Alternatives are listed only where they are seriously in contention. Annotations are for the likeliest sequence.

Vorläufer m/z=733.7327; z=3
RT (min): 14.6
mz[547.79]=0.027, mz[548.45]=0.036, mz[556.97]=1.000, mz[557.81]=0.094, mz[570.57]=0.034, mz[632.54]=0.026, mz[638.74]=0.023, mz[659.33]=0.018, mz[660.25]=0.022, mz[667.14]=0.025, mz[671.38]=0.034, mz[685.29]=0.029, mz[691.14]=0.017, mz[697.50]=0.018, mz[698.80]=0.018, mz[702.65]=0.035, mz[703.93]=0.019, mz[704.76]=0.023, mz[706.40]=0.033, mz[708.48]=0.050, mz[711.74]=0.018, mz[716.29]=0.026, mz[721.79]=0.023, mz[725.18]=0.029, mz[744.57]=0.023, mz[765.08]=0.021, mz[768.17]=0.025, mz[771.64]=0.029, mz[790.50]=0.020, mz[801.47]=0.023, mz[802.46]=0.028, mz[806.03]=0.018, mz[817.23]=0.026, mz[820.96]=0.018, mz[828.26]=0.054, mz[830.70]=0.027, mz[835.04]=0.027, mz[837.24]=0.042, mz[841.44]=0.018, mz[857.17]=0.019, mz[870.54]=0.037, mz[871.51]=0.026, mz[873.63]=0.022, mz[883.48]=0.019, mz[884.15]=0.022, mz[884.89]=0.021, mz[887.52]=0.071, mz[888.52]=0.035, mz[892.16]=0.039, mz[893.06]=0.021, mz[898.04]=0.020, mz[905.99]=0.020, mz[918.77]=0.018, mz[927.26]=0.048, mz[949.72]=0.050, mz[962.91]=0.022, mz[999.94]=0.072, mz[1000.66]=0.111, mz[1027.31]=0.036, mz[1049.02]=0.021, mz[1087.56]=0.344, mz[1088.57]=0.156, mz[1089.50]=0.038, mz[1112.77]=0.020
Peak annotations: 887.52: y7 | 556.97: y9++ | 1087.56: b10 | 888.52: y7 13C | 1088.57: b10 13C
Peptide matches:
#1 SITDQGEKIDPKQKELLEK	99%
PTMs: none; Calculated monoisotopic mass: 2198.1794 Da; Cleavages seen: 2 of 18; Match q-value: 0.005; From protein: Chaperone protein DnaK (dnaK, Q4AAR4); Protein positions: 521-539; Precursor neutral mass: 2198.176 Da; Order not fixed by the main ion series: S1-D10, P11-K12, Q13-K19

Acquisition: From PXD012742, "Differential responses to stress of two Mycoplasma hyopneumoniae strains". Species listed for the study: Mesomycoplasma hyopneumoniae J and Mesomycoplasma hyopneumoniae 7448. The study compares proteome responses to heat and oxidative stress between a pathogenic (7448) and a non-pathogenic (J) strain of Mycoplasma hyopneumoniae. Cultures of each strain were grown under control or stress conditions, with biological replicates each analysed twice by LC-MS/MS. Experimental condition: strain: 7448; treatment: control (no stress). The digest was prepared with trypsin. Acquired on LTQ Orbitrap Elite with CID. MS2 resolution: low (0.5 m/z tolerance).